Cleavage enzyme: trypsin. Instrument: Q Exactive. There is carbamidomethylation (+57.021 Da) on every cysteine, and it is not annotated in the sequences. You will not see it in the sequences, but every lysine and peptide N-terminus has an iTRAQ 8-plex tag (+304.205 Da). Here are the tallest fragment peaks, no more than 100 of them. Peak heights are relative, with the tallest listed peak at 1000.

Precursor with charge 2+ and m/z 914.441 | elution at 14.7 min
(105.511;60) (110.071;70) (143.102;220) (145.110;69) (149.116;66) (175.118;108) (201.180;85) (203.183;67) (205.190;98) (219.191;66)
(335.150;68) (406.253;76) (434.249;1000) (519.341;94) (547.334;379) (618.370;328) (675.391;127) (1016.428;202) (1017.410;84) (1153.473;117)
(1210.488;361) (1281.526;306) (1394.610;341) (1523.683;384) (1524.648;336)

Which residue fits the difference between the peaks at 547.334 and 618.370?
The peaks are 71.036 apart, matching alanine (A) with residue mass 71.037.

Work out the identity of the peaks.
110.071 immonium H; 175.118 y1; 335.150 y2; 406.253 a1; 434.249 b1; 519.341 a2; 547.334 b2; 618.370 b3; 675.391 b4; 1016.428 y8; 1153.473 y9; 1210.488 y10; 1281.526 y11; 1394.610 y12

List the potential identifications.
ELAGHTGYLSCCR
Match probability: 99%

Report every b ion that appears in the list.
b1, b2, b3 and b4.